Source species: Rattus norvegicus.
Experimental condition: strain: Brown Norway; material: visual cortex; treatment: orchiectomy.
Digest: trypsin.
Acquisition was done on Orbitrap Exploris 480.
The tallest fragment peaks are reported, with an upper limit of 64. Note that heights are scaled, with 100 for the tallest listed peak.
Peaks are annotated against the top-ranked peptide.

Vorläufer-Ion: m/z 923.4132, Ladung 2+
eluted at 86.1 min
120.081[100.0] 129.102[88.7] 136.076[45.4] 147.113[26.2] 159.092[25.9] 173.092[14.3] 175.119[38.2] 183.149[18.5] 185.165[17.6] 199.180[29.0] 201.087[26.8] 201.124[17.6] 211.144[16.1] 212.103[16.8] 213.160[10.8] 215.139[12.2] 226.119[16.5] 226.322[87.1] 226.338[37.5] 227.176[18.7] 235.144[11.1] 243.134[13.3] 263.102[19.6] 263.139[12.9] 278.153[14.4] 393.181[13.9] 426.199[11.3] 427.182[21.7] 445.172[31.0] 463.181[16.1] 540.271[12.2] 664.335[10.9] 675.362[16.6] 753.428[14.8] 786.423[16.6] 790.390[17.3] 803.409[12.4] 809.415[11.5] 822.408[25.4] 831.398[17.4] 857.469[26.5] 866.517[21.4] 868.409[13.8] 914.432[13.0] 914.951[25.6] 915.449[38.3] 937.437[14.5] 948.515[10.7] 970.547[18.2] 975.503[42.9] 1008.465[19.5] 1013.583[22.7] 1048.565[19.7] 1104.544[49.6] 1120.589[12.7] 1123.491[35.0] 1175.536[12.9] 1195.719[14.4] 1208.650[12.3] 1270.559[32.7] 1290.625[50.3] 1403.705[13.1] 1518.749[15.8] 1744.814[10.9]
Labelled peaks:
ion	m/z
y1	147.113
y2	278.153
y3	393.181
y6	664.335
y8	822.408
y9	937.437
y10	1008.465
y11	1123.491
y12	1270.559
b2	201.087
b4	463.181
y1-H2O	129.102
b4-H2O	445.172
a2	173.092
Imm-F	120.081
Match: EAFDLFDADGTGTIDMK (99%)
PTMs: none; Molecular formula: C80H120N18O30S; Explained intensity: 31%; Taxon: Rattus norvegicus; Observed mass: 1844.812 Da; Order taken from the database: E1-A2, F3-D4, G10-T11, G12-I14